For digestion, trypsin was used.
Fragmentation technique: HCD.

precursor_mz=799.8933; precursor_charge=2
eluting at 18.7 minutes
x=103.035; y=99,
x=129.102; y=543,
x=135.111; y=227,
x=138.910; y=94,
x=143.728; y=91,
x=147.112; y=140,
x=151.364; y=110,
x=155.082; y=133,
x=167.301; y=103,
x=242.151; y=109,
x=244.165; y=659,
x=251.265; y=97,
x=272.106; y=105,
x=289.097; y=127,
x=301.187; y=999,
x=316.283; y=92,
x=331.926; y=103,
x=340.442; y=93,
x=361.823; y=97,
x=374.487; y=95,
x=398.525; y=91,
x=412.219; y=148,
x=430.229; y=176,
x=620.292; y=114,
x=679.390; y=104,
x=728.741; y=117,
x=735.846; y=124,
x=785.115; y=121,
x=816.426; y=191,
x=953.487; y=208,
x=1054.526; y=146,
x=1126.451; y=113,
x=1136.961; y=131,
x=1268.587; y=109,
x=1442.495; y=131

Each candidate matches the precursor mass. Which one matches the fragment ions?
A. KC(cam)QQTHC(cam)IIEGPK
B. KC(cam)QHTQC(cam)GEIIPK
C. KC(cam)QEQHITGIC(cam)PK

Answer: A

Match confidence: 0.99
Peak annotations: y1 147.112, y2 244.165, y3 301.187, y4 430.229, y7 816.426, y8 953.487, y9 1054.526, y12++ 735.846, y1-H2O 129.102, y4-H2O 412.219, b2-NH3 272.106, internal-GP 155.082, internal-C(cam)Q 289.097